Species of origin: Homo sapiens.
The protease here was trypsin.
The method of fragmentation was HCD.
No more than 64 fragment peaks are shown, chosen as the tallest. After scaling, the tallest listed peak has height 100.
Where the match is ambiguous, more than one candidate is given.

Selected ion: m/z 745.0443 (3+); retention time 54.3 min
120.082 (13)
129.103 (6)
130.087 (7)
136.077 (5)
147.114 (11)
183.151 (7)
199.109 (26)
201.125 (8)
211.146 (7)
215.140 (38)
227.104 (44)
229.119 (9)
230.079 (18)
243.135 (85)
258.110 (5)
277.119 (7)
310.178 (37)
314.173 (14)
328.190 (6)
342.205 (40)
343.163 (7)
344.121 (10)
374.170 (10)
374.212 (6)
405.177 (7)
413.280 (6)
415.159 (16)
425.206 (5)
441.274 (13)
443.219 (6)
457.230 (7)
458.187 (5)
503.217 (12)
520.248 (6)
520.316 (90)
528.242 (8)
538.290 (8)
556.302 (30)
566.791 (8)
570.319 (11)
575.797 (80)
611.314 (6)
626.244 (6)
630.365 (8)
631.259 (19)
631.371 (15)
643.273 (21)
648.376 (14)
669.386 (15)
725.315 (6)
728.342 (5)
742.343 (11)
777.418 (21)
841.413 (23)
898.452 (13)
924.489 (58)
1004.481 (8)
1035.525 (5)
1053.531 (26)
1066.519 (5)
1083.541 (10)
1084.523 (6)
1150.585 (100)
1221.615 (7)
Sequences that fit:
* IEVVDINDNAPEFEQPIYK (0.99)
Mods: none | Calculated monoisotopic mass: 2232.0950 Da | Share of listed intensity explained: 86% | Bonds covered: 15 of 18 | Protein: Protocadherin beta-16 (PCDHB16, Q9NRJ7) | Residues: 230-248 | Protein's organism: Homo sapiens
Peak labels:
y1 147.114
y2 310.178
y4 520.316
y5 648.376
y6 777.418
y7 924.489
y8 1053.531
y9 1150.585
y9++ 575.797
y10 1221.615
y10++ 611.314
b2 243.135
b3 342.205
b4 441.274
b5 556.302
b6 669.386
b8 898.452
b10 1083.541
y1-H2O 129.103
y1-NH3 130.087
y8-H2O 1035.525
y9-H2O++ 566.791
b5-H2O 538.290
b10-NH3 1066.519
a2 215.140
a4 413.280
internal PI-CO 183.151
internal PE-CO 199.109
internal EV-CO 201.125
internal PI 211.146
internal PE 227.104
internal EV 229.119
internal ND 230.079
internal EQ 258.110
internal EF 277.119
internal VVD 314.173
internal EVV 328.190
internal DIN 343.163
internal NDN 344.121
internal PEF 374.170
internal PIY 374.212
internal FEQ 405.177
internal NDNA 415.159
internal EVVD 443.219
internal DIND 458.187
internal PEFE 503.217
immonium F 120.082
immonium Y 136.077